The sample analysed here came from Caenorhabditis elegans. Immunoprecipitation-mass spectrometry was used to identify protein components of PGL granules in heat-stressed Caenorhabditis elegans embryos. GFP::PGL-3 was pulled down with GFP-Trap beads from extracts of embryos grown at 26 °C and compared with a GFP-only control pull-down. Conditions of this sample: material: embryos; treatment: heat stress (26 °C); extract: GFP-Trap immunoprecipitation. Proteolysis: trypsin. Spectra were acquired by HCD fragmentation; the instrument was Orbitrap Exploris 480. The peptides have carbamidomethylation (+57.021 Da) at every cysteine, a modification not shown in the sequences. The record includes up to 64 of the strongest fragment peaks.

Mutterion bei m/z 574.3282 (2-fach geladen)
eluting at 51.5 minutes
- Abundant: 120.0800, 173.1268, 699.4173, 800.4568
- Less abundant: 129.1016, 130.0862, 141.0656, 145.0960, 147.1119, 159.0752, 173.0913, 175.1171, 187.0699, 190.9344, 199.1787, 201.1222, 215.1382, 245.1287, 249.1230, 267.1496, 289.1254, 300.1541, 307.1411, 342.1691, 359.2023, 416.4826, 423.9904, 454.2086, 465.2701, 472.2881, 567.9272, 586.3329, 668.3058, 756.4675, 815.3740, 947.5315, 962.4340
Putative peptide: SLFTLNLPSR
Match probability: 99%
Chemical formula: C52H86N14O15; Precursor error: +1.9 ppm; Cleavages seen: 7 of 9; Order taken from the database: S1-L2, P8-S9
Peaks accounted for: 120.0800 (F immonium); 173.1268 (a2); 175.1171 (y1); 201.1222 (b2); 215.1382 (TL internal); 245.1287 (y2-17); 249.1230 (FT internal); 359.2023 (y3); 465.2701 (y8-18^2); 472.2881 (y4); 586.3329 (y5); 699.4173 (y6); 800.4568 (y7); 947.5315 (y8)